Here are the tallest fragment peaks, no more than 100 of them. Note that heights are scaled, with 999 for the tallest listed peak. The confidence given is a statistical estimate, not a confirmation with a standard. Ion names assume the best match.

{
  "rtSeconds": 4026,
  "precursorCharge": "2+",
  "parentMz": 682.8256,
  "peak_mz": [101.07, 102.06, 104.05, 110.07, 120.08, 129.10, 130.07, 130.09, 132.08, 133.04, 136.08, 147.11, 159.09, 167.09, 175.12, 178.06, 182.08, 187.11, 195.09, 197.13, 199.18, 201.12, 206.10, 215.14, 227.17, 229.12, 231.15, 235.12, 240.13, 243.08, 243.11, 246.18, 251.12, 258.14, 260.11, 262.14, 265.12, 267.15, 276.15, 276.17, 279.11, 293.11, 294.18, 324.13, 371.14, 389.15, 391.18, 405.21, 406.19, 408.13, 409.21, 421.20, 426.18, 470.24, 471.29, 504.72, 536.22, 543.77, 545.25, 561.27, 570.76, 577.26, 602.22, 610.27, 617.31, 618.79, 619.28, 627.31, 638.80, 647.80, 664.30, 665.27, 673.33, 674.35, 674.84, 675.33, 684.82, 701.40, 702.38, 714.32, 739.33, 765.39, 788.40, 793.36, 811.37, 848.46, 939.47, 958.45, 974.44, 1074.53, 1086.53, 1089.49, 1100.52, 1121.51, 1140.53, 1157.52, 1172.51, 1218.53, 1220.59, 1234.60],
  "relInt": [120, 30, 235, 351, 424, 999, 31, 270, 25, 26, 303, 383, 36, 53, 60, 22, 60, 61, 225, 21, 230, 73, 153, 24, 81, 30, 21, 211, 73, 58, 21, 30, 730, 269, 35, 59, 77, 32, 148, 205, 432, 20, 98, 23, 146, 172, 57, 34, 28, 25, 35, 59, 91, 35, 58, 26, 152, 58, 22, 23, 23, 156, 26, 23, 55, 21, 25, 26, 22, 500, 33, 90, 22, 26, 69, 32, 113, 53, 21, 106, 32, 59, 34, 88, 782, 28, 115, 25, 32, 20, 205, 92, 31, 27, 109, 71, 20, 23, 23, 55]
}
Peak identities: {"147.11": "y1 +K", "276.15": "y2 +E", "391.18": "y3 +D", "577.26": "y4 +W", "714.32": "y5 +H", "811.37": "y6 +P", "406.19": "y6 2+", "939.47": "y7 +K", "470.24": "y7 2+", "1086.53": "y8 +F", "543.77": "y8 2+", "617.31": "y9 2+ +F", "279.11": "b2 +MF", "426.18": "b3 +F", "788.40": "b6 +KPH", "1089.49": "b8 +WD", "545.25": "b8 2+", "1218.53": "b9 +E", "129.10": "y1-H2O", "130.09": "y1-NH3", "258.14": "y2-H2O", "793.36": "y6-H2O", "251.12": "a2", "235.12": "internal PH", "276.17": "internal FK", "421.20": "internal PHW", "536.22": "internal PHWD", "665.27": "internal PHWDE", "102.06": "imm. E", "104.05": "imm. M", "110.07": "imm. H", "120.08": "imm. F", "159.09": "imm. W"}
Suggested sequence: MFFKPHWDEK
Confidence in the match: confident, 99%
Close rivals: nothing close
Elemental formula: C66H89N15O15S; Calculated mass: 1363.6383 Da; Organism: Homo sapiens

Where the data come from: Organism(s): Homo sapiens. Experimental condition: strain: K562; treatment: none (nuclear proteome); extract: nuclear extract, FASP digest; method: label-free, SAX fractionation; fraction: SAX pH 6. Fragmentation type: HCD.